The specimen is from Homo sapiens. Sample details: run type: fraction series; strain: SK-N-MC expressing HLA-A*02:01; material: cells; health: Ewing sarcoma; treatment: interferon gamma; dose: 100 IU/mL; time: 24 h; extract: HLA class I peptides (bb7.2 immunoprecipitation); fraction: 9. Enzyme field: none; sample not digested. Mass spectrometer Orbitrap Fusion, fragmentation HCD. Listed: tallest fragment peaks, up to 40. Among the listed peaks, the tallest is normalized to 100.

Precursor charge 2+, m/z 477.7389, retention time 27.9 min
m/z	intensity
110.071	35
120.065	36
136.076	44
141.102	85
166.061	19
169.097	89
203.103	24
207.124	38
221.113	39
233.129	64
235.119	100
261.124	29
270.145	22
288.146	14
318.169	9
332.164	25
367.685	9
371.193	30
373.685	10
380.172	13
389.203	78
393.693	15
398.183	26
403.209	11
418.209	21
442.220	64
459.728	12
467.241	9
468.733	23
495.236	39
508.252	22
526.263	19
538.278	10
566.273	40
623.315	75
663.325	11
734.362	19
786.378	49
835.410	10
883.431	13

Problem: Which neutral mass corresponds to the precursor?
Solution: The m/z less the proton mass (1.00728), all multiplied by 2, is 953.463 Da.

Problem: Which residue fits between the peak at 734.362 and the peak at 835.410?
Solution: A residue mass of 101.048, that of threonine (T), matches the observed gap of 101.048.

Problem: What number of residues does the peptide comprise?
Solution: The peptide has 9 residues.

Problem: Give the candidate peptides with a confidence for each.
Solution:
1. APYPHPATT | 99%

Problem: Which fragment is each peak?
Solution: 120.065: y1, 221.113: y2, 389.203: y4, 526.263: y5, 623.315: y6, 786.378: y7, 393.693: y7^2+, 883.431: y8, 442.220: y8^2+, 169.097: b2, 332.164: b3, 566.273: b5, 663.325: b6, 734.362: b7, 367.685: b7^2+, 835.410: b8, 418.209: b8^2+, 203.103: y2-18, 371.193: y4-18, 508.252: y5-18, 141.102: a2, 538.278: a5, 468.733: precursor-18^2+, 207.124: internal PH-28, 233.129: internal PY-28, 235.119: internal PH, 261.124: internal PY, 270.145: internal PAT, 398.183: internal YPH, 403.209: internal PHPA, 495.236: internal PYPH, 110.071: imm(H), 136.076: imm(Y)

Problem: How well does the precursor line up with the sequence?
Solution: The error is +2.7 ppm, given a calculated m/z of 477.7376.

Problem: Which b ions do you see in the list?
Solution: b2, b3, b5, b6, b7 and b8.

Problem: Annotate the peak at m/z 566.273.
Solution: Ion: b5. m/z: 566.273. Corresponds to the first 5 residues (APYPH), charge 1+.